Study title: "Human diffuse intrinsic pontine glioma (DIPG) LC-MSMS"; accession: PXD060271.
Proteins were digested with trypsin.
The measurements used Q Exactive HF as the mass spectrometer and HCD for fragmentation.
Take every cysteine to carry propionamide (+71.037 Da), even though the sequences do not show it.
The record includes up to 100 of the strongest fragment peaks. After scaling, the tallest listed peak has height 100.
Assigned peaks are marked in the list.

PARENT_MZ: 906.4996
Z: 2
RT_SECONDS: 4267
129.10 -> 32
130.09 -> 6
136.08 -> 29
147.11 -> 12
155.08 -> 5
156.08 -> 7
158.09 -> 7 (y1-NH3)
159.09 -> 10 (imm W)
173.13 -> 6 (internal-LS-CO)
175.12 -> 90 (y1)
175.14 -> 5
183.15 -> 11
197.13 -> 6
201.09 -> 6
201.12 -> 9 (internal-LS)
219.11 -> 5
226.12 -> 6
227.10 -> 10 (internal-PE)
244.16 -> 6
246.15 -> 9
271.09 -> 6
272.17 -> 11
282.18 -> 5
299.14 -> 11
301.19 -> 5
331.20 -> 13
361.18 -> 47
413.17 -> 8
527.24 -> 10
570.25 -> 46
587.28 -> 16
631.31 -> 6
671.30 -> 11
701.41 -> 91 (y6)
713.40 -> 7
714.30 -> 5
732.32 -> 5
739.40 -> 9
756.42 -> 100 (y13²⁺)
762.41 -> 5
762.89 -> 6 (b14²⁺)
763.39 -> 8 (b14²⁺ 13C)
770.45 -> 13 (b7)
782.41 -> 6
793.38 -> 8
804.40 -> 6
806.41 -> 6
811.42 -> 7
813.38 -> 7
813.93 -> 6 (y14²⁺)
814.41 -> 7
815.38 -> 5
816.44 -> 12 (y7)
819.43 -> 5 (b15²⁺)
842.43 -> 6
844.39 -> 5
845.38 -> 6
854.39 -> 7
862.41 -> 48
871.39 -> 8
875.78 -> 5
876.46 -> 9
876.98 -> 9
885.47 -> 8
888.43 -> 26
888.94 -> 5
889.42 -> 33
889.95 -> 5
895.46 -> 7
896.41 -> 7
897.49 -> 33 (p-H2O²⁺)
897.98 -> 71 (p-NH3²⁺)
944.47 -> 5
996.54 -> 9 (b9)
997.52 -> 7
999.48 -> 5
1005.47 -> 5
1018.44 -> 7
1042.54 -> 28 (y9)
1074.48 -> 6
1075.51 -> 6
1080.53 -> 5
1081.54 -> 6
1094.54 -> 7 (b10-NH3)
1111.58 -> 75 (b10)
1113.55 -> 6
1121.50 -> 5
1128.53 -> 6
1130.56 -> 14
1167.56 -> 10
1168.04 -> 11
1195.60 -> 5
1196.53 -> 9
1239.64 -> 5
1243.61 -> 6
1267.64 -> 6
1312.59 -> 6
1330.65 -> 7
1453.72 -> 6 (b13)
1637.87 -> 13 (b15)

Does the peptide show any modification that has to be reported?
No.

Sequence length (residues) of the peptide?
16 residues long.

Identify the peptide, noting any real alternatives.
KGDLSLRPEDGVWALR, probability 99%

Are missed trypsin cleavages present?
Missed sites: 1, after K1.

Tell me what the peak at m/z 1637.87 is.
Peak m/z 1637.87 -> b15: the first 15 residues (KGDLSLRPEDGVWAL), charge 1+.

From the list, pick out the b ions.
b7, b9, b10, b13, b14 and b15.